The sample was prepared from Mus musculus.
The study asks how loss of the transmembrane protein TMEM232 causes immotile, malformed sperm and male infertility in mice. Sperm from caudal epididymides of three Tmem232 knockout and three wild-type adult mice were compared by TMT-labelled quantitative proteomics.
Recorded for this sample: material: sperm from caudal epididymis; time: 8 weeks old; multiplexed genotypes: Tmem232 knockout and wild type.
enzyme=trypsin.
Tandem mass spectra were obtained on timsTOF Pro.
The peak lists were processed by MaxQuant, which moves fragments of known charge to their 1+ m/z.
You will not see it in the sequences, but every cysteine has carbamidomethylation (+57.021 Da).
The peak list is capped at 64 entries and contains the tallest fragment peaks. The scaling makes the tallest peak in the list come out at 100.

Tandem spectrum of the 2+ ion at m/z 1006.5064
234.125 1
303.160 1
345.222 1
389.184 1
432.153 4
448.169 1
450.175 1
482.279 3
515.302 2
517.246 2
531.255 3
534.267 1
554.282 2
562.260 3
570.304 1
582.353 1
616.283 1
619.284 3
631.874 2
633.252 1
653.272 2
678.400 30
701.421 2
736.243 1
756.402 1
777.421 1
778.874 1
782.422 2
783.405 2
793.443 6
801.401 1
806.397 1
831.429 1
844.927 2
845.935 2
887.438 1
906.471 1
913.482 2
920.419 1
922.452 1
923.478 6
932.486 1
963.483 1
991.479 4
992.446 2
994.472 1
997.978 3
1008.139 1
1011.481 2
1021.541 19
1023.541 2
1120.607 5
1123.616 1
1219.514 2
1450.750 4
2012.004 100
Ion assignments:
* 345.222 = y3
* 482.279 = y4
* 678.400 = y6
* 793.443 = y7
* 1021.541 = y9
* 1120.607 = y10
* 1450.750 = y13
* 782.422 = y14++
* 913.482 = y16++
* 562.260 = b4
* 619.284 = b5
* 991.479 = b8
* 831.429 = y15-NH3++
* 534.267 = a4
* 997.978 = prec-NH3++
* 2012.004 = prec
Top hit: WFDIGCLVVEDPVHGIR (0.99)
Modified residues: only the fixed ones
Calculated monoisotopic mass: 2010.9986 Da
Mass error: -0.2 ppm
Bonds covered: 10 of 16
Precursor neutral mass: 2010.998 Da